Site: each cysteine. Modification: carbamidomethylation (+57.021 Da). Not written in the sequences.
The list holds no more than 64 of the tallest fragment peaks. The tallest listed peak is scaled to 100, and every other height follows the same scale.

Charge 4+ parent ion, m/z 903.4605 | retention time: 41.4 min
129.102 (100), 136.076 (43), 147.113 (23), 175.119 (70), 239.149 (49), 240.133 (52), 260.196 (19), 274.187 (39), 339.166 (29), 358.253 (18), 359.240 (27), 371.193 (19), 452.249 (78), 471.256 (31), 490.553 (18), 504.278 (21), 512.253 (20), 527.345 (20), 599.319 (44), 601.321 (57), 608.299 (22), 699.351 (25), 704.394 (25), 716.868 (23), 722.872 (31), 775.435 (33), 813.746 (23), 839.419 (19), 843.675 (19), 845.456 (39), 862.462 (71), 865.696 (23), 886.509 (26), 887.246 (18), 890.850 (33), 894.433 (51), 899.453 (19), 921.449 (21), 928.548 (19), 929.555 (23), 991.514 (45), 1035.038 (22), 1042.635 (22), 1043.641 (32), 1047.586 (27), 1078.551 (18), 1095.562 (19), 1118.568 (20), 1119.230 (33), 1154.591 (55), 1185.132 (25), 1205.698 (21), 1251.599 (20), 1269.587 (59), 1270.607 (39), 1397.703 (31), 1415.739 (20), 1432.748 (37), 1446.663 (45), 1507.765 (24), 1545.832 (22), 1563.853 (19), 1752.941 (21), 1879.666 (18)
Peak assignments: 175.119 = y(1) | 274.187 = y(2) | 504.278 = y(4) | 704.394 = y(6) | 775.435 = y(7) | 862.462 = y(8) | 991.514 = y(9) | 1154.591 = y(10) | 1269.587 = y(11) | 1397.703 = y(12) | 699.351 = y(12)^2 | 1118.568 = y(29)^3 | 1251.599 = y(11)-H2O | 1507.765 = y(13)-H2O | 239.149 = b(2)-H2O | 240.133 = b(2)-NH3 | 921.449 = b(16)-NH3^2 | 371.193 = internal-EQI | 136.076 = Imm-Y
Sequence: QKASTHETWAYGKEQILLQKDYESASLTEVR with an M+1 precursor
Probability correct: 85%
Not ruled out: none
Calculated monoisotopic mass: 3608.8111 Da
Bonds covered: 11 of 30
From protein: Alpha-actinin-2 (ACTN2, P35609)
Organism: Homo sapiens
Observed mass: 3609.813 Da (M+1 peak)

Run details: The analysed material came from Homo sapiens. Sample conditions: clinical group: histologically normal; time: fetal; material: heart; extract: basic reversed-phase peptide fractionation; method: basic reversed-phase fractionation, LTQ Orbitrap Elite; fraction: 02. Digest: trypsin. The data were collected using HCD fragmentation.